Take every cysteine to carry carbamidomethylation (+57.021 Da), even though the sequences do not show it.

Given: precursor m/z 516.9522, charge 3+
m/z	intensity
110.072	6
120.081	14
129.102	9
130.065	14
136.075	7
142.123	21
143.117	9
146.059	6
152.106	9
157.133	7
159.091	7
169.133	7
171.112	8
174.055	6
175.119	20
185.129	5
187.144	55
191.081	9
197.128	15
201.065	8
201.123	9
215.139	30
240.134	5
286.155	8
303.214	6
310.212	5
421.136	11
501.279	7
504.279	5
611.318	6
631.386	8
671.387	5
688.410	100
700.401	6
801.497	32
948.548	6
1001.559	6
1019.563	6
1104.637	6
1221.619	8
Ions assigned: 175.12 [y1] | 303.21 [y2] | 631.39 [y5] | 688.41 [y6] | 801.50 [y7] | 1019.56 [y8] | 1221.62 [y10] | 611.32 [y10^2+] | 215.14 [b2] | 501.28 [y4-NH3] | 671.39 [y6-NH3] | 1001.56 [y8-H2O] | 197.13 [b2-H2O] | 310.21 [b3-H2O] | 187.14 [a2] | 143.12 [IG-CO internal] | 171.11 [IG internal] | 201.12 [LS internal] | 421.14 [SDW(diox) internal] | 159.09 [imm(W)]
Candidate: LTLSDW(diox)IGISQKR
Assignment confidence: fairly high, 90%
Runners-up: none in contention
Formula: C68H113N19O22
Precursor error: +2.6 ppm
Share of listed intensity explained: 68%
From protein: Carbon starvation protein CstA (HMP0721_0156, E6MDS3)
Species: Pseudoramibacter alactolyticus
Precursor neutral mass: 1547.835 Da
Stretches of unproven order: L1-T2, S4-D5, I9-Q11

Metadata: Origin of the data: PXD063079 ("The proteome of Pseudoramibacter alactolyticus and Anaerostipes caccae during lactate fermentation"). The study's record names Anaerostipes caccae and Pseudoramibacter alactolyticus. Sample details: material: cells; time: mid-exponential phase. The enzyme used for digestion was trypsin. Acquisition details: instrument Q Exactive, fragmentation HCD.